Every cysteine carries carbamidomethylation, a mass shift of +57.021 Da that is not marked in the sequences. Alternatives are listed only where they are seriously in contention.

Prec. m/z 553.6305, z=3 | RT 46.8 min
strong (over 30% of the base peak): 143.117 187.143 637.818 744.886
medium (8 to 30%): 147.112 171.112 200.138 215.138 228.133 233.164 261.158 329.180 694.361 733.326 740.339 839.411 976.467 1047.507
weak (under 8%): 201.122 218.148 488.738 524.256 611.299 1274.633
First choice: GITINIAHVEYETAK
Assignment confidence: confident, 99%
PTMs: none | Chemical formula: C74H119N19O24 | Calculated mass: 1657.8675 Da | Precursor error: +1.3 ppm | Bonds covered: 10 of 14 | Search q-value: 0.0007 | Neutral mass: 1657.870 Da
Labelled peaks: a2 (143.117) | y1 (147.112) | b2 (171.112) | int. IT-CO (187.143) | y2-H2O (200.138) | y2-NH3 (201.122) | int. IT (215.138) | y2 (218.148) | int. IN (228.133) | int. TIN (329.180) | y8^2+ (488.738) | y9^2+ (524.256) | y5 (611.299) | y11^2+ (637.818) | y12^2+ (694.361) | y6 (740.339) | y13^2+ (744.886) | y7 (839.411) | y8 (976.467) | y9 (1047.507) | y11 (1274.633)

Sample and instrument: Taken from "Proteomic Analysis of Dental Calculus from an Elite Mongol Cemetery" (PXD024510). The sample: organism: Homo sapiens; material: dental calculus (archaeological); extract: SP3 protein extraction, trypsin digest. The digestion used trypsin. Note that the instrument was Q Exactive.